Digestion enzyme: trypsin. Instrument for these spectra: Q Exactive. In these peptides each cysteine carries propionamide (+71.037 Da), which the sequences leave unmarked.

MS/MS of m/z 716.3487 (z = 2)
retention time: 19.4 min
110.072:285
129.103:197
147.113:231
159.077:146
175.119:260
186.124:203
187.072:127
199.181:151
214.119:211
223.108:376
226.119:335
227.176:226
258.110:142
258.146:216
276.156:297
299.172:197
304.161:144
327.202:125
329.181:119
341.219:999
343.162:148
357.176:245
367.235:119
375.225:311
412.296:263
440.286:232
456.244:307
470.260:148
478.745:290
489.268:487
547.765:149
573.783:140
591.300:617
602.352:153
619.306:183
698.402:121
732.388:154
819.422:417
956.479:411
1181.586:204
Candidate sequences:
- SYPQHSIVSEER (99%)
Error: +2.7 ppm | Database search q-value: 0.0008 | Observed mass: 1430.683 Da | Order not shown by the fragments: S1-Y2, P3-Q4, V8-E10
Annotation: {"110.07": "Imm-H", "175.12": "y1", "223.11": "a2", "304.16": "y2", "478.75": "y8²⁺", "591.30": "y10²⁺", "619.31": "y5", "732.39": "y6", "819.42": "y7", "956.48": "y8", "1181.59": "y10"}